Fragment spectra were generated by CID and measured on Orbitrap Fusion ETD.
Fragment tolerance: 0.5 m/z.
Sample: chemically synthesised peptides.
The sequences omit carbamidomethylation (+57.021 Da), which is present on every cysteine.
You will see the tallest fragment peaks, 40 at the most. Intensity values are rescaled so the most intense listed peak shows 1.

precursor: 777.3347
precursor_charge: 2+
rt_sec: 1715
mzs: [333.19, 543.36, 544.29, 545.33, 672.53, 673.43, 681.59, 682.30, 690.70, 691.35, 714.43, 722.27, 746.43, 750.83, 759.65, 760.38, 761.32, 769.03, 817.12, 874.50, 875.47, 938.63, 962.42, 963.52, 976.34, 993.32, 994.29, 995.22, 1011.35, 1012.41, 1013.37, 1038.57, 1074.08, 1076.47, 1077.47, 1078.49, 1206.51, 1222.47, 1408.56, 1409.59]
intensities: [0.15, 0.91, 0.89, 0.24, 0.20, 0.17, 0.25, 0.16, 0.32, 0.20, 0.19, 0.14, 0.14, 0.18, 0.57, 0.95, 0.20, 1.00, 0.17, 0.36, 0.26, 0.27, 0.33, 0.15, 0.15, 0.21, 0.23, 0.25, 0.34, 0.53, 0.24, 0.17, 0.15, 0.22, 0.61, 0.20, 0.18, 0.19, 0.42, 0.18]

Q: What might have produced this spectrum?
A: SSSSEDSDSEPLWK
Assignment confidence: confident, 99%
Alternative assignments: none close

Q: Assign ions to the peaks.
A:
333.19 → y2
543.36 → y4
672.53 → y5
690.70 → y12++
874.50 → y7
875.47 → y7 isotope
993.32 → b10-H2O
1011.35 → b10
1076.47 → y9